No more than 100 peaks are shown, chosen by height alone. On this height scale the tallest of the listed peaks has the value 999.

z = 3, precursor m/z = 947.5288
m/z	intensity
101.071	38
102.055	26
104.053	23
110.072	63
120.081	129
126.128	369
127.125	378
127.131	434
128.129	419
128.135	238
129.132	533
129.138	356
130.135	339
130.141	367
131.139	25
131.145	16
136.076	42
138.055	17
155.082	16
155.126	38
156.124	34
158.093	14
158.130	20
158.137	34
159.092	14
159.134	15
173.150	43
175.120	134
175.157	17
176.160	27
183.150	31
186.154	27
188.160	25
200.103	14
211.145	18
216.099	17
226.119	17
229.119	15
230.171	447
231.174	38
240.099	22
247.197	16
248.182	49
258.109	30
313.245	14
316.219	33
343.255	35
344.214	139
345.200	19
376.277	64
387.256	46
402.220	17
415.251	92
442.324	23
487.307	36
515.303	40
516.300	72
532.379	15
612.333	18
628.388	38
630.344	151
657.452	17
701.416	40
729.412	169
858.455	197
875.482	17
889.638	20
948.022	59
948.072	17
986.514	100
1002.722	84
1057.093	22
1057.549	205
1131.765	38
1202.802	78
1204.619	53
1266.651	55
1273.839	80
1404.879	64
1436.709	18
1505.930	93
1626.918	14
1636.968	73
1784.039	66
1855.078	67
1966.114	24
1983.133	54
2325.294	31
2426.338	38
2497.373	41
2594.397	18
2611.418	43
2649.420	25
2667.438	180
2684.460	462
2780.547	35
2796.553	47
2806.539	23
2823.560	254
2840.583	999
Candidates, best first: {"(tmt)-NATNVEQAFMTMAAEIK(tmt)K(tmt)R": 0.99}
Theoretical neutral mass: 2839.5657 Da
Matched intensity: 77%
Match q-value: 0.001
Organism: Homo sapiens
Observed mass: 2839.565 Da
Stretches of unproven order: none
Annotation: y1+ +R (175.12), y2+ +K(tmt) (532.38), y3+ +K(tmt) (889.64), y4+ +I (1002.72), y5+ +E (1131.77), y6+ +A (1202.80), y7+ +A (1273.84), y8+ +M (1404.88), y9+ +T (1505.93), y10+ +M (1636.97), y11+ +F (1784.04), y12+ +A (1855.08), y13+ +Q (1983.13), y16+ +NVE (2325.29), y17+ +T (2426.34), y18+ +A (2497.37), b1+ +(tmt)-N (344.21), b2+ +A (415.25), b3+ +T (516.30), b4+ +N (630.34), b5+ +V (729.41), b6+ +E (858.46), b7+ +Q (986.51), b8+ +A (1057.55), b9+ +F (1204.62), b11+ +MT (1436.71), y1-NH3+ (158.09), y13-NH3+ (1966.11), b4-H2O+ (612.33), a1+ (316.22), a2+ (387.26), a5+ (701.42), precursor+ (2840.58), immonium Q (101.07), immonium E (102.06), immonium M (104.05), immonium F (120.08), intact tag (230.17), tag reporter (126.13), tag reporter (127.13), tag reporter (127.13), tag reporter (128.13), tag reporter (128.14), tag reporter (129.13), tag reporter (129.14), tag reporter (130.14), tag reporter (130.14), tag reporter (131.14), tag reporter (131.15), intact tag isotope (231.17)

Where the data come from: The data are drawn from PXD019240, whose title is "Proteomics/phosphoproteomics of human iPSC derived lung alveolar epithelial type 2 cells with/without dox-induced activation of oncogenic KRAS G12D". The origin of the sample is Homo sapiens. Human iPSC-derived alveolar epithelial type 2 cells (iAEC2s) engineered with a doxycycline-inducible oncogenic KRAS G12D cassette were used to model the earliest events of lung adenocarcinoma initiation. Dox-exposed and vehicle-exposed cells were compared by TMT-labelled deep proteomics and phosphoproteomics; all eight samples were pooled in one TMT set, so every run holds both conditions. Sample conditions: strain: iPSC line with NKX2-1 GFP and SFTPC tdTomato reporters; material: iPSC-derived alveolar epithelial type 2 cells; genotype: doxycycline-inducible KRAS G12D in AAVS1; extract: whole proteome; tmt mix: doxycycline vs vehicle. The digesting enzyme was trypsin. Mass spectrometer used: Q Exactive HF-X. The software merged each recognised isotope cluster into one peak at charge 1.